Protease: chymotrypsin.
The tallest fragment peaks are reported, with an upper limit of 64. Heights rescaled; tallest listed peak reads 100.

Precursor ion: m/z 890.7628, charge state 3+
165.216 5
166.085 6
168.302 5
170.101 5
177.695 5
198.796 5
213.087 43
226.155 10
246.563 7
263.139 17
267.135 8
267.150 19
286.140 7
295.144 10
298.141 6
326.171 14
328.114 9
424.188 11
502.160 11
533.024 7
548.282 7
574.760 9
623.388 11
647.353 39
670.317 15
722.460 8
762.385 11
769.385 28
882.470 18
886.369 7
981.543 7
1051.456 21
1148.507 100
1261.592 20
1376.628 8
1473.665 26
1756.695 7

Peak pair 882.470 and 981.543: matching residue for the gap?
The step is 99.073; valine (V) has residue mass 99.068 and matches it.

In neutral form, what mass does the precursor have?
2669.267 Da, i.e. (m/z − 1.00728) × 3.

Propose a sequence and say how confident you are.
GSDPKNAVIVTDPDLPC(+57.02)EDVREPF (confidence 0.99)

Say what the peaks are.
1148.507 -> y9 | 213.087 -> int. DP | 647.353 -> y5 | 769.385 -> b8 | 1473.665 -> y12 | 1051.456 -> y8 | 1261.592 -> y10 | 882.470 -> b9 | 263.139 -> y2 | 670.317 -> b7 | 326.171 -> int. PDL | 623.388 -> int. PKNAVI | 502.160 -> int. PC(+57.02)ED | 762.385 -> y6 | 226.155 -> int. PK | 328.114 -> int. DPD | 574.760 -> y9++ | 1376.628 -> y11 | 981.543 -> b10 | 548.282 -> y4 | 166.085 -> y1

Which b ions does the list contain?
b7, b8, b9 and b10.